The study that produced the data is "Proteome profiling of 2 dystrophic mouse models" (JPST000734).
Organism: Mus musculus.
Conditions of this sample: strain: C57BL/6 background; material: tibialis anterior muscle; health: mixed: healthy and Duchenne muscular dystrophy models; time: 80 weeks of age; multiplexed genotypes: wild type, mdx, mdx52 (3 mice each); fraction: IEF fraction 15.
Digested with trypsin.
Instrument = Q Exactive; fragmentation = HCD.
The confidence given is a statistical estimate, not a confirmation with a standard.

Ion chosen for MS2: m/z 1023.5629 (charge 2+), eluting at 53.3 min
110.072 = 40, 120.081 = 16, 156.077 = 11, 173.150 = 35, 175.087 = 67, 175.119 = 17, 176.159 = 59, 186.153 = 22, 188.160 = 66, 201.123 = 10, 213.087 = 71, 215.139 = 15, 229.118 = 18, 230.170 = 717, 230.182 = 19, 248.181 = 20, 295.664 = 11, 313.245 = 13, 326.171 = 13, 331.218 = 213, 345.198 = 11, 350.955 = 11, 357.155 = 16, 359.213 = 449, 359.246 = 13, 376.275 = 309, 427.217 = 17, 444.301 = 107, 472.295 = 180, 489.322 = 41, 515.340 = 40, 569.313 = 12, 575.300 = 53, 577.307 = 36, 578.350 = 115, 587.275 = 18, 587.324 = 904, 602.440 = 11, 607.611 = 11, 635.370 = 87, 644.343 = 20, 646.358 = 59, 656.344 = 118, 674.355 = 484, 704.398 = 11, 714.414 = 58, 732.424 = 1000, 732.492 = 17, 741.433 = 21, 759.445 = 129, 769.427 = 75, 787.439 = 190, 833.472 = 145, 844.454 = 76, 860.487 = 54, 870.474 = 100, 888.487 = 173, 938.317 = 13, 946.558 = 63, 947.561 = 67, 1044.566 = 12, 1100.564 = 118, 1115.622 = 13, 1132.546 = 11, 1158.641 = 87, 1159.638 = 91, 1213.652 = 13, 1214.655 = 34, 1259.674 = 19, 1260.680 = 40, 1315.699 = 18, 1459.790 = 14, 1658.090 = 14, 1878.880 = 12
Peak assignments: 376.275 (y1 +K(tmt)) | 578.350 (y2 +W(ox)) | 635.370 (y3 +G) | 732.424 (y4 +P) | 833.472 (y5 +T) | 946.558 (y6 +I) | 1158.641 (y8 +PD) | 1259.674 (y9 +T) | 1459.790 (y11 +SI) | 844.454 (y13++ +LD) | 359.213 (b1 +(tmt)-E) | 472.295 (b2 +L) | 587.324 (b3 +D) | 674.355 (b4 +S) | 787.439 (b5 +I) | 888.487 (b6 +T) | 1100.564 (b8 +PD) | 1213.652 (b9 +I) | 359.246 (y1-NH3) | 714.414 (y4-H2O) | 569.313 (b3-H2O) | 656.344 (b4-H2O) | 769.427 (b5-H2O) | 870.474 (b6-H2O) | 331.218 (a1) | 444.301 (a2) | 646.358 (a4) | 759.445 (a5) | 860.487 (a6) | 201.123 (int SI) | 213.087 (int PD) | 215.139 (int IT) | 229.118 (int LD) | 326.171 (int PDI) | 357.155 (int PGW(ox)) | 427.217 (int ITPD) | 230.170 (whole tag) | 947.561 (y6 isotope) | 1159.638 (y8 isotope)
Rank 1: (tmt)-ELDSITPDITPGW(ox)K(tmt) 90%
Molecular formula: C87[13C]8H150N18[15N]2O29
Calculated mass: 2045.1087 Da
Intensity explained: 88%
Protein match: MICOS complex subunit Mic60 (Immt, Q8CAQ8)
Taxon: Mus musculus